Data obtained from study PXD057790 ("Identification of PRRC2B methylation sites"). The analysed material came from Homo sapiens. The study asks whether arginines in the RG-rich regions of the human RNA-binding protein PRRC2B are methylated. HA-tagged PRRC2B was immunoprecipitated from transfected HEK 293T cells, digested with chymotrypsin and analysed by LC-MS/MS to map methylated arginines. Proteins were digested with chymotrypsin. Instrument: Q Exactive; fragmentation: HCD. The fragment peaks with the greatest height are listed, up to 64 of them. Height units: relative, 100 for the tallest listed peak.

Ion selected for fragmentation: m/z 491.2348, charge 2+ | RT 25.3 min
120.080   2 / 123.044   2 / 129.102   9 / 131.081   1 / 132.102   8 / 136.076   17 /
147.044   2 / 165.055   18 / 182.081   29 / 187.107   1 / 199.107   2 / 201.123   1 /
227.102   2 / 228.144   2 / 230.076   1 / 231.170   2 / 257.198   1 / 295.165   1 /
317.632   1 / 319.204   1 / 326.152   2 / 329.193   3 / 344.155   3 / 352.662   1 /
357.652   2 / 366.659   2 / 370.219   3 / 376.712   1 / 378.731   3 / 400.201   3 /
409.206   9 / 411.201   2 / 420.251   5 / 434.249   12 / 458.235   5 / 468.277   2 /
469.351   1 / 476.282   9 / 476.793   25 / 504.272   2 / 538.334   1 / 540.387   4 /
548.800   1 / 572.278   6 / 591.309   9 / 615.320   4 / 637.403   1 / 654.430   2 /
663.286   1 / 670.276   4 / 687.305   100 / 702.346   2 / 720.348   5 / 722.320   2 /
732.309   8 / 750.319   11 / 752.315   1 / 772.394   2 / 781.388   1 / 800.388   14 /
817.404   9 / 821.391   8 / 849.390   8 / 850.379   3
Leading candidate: RATENDIY
Conf.: very strong
Elemental formula: C41H64N12O16; Calculated monoisotopic mass: 980.4563 Da; Precursor error: -1.3 ppm; Share of listed intensity explained: 46%; Cleavages seen: 6 of 7; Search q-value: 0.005
Assigned peaks: 687.305 b6, 182.081 y1, 136.076 imm(Y), 800.388 b7, 572.278 b5, 458.235 b4, 670.276 b6-NH3, 344.155 b6++, 329.193 b3, 228.144 b2, 772.394 a7, 230.076 int. ND, 295.165 y2